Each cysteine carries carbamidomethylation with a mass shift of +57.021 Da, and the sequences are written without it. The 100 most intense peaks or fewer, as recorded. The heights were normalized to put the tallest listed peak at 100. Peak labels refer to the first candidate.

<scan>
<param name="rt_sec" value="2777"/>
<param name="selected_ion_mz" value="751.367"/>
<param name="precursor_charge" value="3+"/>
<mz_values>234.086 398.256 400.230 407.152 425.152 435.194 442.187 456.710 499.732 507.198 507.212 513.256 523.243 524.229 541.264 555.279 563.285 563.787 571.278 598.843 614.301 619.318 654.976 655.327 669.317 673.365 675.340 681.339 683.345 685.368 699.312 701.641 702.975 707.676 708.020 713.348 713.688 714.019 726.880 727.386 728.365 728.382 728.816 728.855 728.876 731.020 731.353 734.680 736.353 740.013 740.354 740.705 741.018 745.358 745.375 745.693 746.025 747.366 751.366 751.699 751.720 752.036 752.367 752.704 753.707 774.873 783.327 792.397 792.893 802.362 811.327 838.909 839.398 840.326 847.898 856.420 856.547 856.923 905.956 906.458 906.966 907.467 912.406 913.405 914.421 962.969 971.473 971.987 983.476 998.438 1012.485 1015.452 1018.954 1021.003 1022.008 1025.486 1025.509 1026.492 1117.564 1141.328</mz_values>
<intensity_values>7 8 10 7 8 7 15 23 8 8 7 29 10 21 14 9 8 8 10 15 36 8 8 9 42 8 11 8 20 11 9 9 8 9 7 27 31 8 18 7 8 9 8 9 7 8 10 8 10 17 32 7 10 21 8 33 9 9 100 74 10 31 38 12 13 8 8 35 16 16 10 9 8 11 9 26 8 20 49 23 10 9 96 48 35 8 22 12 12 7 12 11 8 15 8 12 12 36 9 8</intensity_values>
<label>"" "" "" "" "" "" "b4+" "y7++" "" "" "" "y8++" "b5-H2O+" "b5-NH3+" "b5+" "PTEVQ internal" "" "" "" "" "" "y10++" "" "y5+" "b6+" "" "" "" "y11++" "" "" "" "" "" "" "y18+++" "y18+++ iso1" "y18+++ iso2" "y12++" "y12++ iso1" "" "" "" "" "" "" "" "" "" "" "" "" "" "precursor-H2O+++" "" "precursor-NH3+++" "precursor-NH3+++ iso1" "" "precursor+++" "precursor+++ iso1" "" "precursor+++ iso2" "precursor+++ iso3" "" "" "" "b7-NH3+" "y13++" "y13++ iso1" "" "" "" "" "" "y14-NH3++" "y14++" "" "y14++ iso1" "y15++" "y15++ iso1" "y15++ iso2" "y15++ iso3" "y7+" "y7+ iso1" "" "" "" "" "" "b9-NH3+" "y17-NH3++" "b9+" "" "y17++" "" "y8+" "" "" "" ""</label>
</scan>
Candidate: NPTEVQMSQLVLPCHTNQR (99%)
Modified residues: only the fixed ones
Bonds covered: 11 of 18
Species: Homo sapiens
Neutral mass: 2251.079 Da
Order not fixed by the main ion series: T3-E4, L10-V11, P13-C14, H15-R19

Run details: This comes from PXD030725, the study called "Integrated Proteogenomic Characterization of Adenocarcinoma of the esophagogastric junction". Species sampled: Homo sapiens. Tissue ground under liquid nitrogen, lysed, TCA precipitated, trypsin digested; phosphopeptides enriched by IMAC; nanoElute reversed-phase gradient, timsTOF Pro in PASEF mode. Protease for the digest: trypsin.